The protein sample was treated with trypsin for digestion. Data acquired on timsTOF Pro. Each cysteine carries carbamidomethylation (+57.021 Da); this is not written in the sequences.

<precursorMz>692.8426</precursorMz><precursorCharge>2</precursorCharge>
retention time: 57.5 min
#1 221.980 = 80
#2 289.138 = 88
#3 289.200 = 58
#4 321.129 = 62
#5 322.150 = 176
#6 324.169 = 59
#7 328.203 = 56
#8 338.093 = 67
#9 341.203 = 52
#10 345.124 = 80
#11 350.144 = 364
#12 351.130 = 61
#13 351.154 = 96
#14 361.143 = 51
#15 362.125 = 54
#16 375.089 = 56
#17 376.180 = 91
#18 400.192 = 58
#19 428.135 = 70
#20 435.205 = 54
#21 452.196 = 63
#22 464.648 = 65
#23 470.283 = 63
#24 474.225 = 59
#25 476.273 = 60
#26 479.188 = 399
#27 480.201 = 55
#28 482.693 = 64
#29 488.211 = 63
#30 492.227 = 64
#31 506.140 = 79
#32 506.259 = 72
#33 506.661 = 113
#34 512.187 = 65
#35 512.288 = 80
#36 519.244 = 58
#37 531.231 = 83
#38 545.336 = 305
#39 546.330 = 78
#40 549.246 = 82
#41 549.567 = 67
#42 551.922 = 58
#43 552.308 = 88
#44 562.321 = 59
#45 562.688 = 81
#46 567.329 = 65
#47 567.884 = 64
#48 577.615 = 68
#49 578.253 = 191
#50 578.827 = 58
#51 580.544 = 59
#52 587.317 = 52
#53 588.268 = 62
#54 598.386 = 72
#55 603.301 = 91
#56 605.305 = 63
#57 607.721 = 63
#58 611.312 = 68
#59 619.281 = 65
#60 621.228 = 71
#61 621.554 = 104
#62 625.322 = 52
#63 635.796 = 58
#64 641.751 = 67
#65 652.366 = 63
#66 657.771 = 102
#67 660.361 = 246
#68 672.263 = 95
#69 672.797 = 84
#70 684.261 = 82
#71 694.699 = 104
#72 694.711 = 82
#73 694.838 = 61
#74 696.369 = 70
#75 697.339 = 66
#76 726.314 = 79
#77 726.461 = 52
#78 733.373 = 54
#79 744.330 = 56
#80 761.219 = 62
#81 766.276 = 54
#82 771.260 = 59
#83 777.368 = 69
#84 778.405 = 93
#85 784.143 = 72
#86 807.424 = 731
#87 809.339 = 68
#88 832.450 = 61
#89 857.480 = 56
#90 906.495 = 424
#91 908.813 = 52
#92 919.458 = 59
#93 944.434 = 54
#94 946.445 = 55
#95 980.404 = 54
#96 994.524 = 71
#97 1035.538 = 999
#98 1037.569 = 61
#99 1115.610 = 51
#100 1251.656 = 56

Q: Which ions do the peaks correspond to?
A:
- a_2, 322.150
- b_2, 350.144
- int. EVF, 376.180
- b_3, 479.188
- y_5, 545.336
- b_4, 578.253
- y_10^2, 611.312
- y_6, 660.361
- y_7, 807.424
- y_8, 906.495
- b_8-18, 980.404
- y_9, 1035.538

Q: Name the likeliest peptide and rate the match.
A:
1. YWEVFDGTVIR, 99%

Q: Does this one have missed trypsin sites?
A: The peptide contains none.

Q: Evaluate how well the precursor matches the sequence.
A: The computed m/z is 692.8484; the error is therefore -8.4 ppm.

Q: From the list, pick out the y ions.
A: y5, y6, y7, y8, y9 and y10.

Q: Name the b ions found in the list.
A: b2, b3 and b4.